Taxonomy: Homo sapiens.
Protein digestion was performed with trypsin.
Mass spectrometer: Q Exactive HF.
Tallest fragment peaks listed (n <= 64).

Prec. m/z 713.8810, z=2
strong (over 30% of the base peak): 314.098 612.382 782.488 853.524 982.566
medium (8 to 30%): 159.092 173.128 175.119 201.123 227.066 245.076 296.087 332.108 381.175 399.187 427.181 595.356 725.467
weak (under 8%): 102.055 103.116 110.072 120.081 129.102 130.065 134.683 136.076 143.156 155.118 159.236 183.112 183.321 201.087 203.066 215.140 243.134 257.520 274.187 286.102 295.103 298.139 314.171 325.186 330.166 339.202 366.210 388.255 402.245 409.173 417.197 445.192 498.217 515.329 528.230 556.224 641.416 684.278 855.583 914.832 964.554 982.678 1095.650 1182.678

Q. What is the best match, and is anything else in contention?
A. EDSLEAGLPLQVR - confident

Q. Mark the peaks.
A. a1 102.055, int SL-CO 173.128, y1 175.119, int SL-H2O 183.112, int EA 201.087, int SL 201.123, int DS 203.066, int LE-CO 215.140, b2-H2O 227.066, int LE 243.134, b2 245.076, y2 274.187, b3-H2O 314.098, int LEA 314.171, int SLE 330.166, b3 332.108, int PLQ 339.202, y3 402.245, a4 417.197, b4-H2O 427.181, b4 445.192, y4 515.329, b5-H2O 556.224, y5-NH3 595.356, y5 612.382, b7-H2O 684.278, y6 725.467, y7 782.488, y8 853.524, y9-H2O 964.554, y9 982.566, y10 1095.650, y11 1182.678

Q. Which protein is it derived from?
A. Chromogranin-A (CHGA, P10645), residues 400 to 412.

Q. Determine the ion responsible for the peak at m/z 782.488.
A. The ion observed at m/z 782.488 is y7. It represents the last 7 residues (GLPLQVR), charge 1+.

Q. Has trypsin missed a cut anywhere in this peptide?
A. No missed cleavages.

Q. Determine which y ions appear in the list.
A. y1, y2, y3, y4, y5, y6, y7, y8, y9, y10 and y11.